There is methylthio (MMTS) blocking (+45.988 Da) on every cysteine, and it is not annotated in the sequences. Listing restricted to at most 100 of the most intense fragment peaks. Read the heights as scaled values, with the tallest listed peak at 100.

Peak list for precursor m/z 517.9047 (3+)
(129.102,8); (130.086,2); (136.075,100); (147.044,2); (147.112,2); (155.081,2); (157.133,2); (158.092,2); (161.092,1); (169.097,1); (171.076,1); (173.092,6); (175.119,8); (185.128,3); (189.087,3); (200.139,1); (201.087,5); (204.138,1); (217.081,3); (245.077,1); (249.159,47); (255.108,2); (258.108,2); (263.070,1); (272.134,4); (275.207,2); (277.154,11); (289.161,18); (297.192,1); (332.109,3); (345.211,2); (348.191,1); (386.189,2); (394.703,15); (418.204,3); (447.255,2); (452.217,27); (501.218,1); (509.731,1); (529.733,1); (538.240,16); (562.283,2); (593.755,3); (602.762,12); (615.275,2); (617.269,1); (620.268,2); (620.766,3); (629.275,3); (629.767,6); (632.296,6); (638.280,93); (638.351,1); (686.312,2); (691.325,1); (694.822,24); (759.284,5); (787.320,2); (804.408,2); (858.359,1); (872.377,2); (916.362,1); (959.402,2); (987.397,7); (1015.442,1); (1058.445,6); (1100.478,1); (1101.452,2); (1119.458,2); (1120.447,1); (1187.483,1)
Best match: YLAEGDDRDVENR, probability 99%
Modified residues: none
Elemental formula: C63H98N20O26
Theoretical neutral mass: 1550.6961 Da
Error: -2.5 ppm
Cleavages seen: 11 of 12
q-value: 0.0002
Order taken from the database: D9-V10
Peak annotations:
- y1 +R, 175.119
- y2 +N, 289.161
- y3 +E, 418.204
- y5 +DV, 632.296
- y6²⁺ +R, 394.703
- y7²⁺ +D, 452.217
- y8²⁺ +D, 509.731
- y9²⁺ +G, 538.240
- y10²⁺ +E, 602.762
- y11²⁺ +A, 638.280
- y12²⁺ +L, 694.822
- b2 +YL, 277.154
- b3 +A, 348.191
- y1-NH3, 158.092
- y2-NH3, 272.134
- y5-NH3, 615.275
- y6-NH3²⁺, 386.189
- y8-NH3²⁺, 501.218
- y9-NH3, 1058.445
- y10-NH3, 1187.483
- y10-H2O²⁺, 593.755
- y11-H2O²⁺, 629.275
- y11-NH3²⁺, 629.767
- y12-NH3²⁺, 686.312
- a2, 249.159
- internal LA-CO, 157.133
- internal AE-CO, 173.092
- internal LA, 185.128
- internal AE, 201.087
- internal AEG, 258.108
- imm(Y), 136.075

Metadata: The specimen is from Marchantia polymorpha. Cleavage enzyme: trypsin. Spectra were acquired by HCD fragmentation; the instrument was Orbitrap Exploris 480.